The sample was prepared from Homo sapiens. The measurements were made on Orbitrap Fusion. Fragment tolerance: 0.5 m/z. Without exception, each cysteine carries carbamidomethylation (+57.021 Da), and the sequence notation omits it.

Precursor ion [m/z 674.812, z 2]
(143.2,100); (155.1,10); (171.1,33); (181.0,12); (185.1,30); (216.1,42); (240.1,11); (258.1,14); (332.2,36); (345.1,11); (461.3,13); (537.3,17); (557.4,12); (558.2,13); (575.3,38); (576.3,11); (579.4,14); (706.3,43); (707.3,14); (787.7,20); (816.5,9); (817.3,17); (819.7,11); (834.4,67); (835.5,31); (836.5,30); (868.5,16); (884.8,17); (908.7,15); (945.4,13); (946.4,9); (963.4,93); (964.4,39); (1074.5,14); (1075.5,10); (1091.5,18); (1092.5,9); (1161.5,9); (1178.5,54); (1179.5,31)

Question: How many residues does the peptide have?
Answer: The peptide is 11 residues long.

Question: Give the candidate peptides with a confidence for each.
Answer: GISQEQMNEFR[+10.0083]
Probability: 0.99

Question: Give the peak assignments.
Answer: a2 143.2, b2 171.1, y1 185.1, b3-H2O 240.1, b3 258.1, y2 332.2, y3 461.3, y8-H2O(2+) 537.3, y4 575.3, y4 isotope 576.3, y5 706.3, y5 isotope 707.3, y6-H2O 816.5, y6-NH3 817.3, y6 834.4, y6 isotope 835.5, y7-H2O 945.4, y7 963.4, y7 isotope 964.4, y8-NH3 1074.5, y8-NH3 isotope 1075.5, y8 1091.5, y8 isotope 1092.5, y9-NH3 1161.5, y9 1178.5, y9 isotope 1179.5

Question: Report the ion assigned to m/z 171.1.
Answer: What appears at m/z 171.1 is b2, namely the first 2 residues (GI), charge 1+.

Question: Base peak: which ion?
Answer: The peak at m/z 143.2 comes from a2, that is, the first 2 residues (GI), charge 1+, minus CO.

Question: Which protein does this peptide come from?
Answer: Alpha-actinin-1 (ACTN1, P12814), residues 742 to 752.

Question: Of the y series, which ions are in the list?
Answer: y1, y2, y3, y4, y5, y6, y7, y8 and y9.